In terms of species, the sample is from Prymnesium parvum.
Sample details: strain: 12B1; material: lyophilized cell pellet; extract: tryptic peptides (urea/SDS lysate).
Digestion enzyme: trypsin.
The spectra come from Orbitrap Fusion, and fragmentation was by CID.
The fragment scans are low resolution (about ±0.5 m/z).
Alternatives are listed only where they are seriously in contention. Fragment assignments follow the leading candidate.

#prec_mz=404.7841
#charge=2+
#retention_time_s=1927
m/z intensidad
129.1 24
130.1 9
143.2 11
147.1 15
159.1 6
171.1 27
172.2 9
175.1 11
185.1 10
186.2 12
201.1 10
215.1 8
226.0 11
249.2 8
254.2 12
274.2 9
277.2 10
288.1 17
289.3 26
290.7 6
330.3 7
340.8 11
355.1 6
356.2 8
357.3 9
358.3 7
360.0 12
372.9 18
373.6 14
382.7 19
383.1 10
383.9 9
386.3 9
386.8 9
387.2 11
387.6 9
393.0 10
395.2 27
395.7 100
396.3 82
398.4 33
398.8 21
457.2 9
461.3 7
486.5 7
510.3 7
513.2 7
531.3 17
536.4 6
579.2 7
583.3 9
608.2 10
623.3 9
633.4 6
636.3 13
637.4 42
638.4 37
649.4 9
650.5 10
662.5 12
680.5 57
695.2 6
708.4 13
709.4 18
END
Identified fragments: {"147.1": "y1+ +K", "583.3": "y5+", "680.5": "y6+ +P", "340.8": "y6++", "662.5": "b6+", "129.1": "y1-H2O+", "395.7": "precursor-H2O++"}
Top hit: KPPLLLK
Conf.: 0.95
Monoisotopic mass: 807.5582 Da
Error: -5.6 ppm
Intensity explained: 22%
Cleavages seen: 3 of 6
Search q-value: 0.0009
Protein match: 50S ribosomal protein L25 (AB1Y20_022611, A0AB34JK13)
Protein positions: 142-148
Species: Prymnesium parvum
Order not shown by the fragments: P3-L6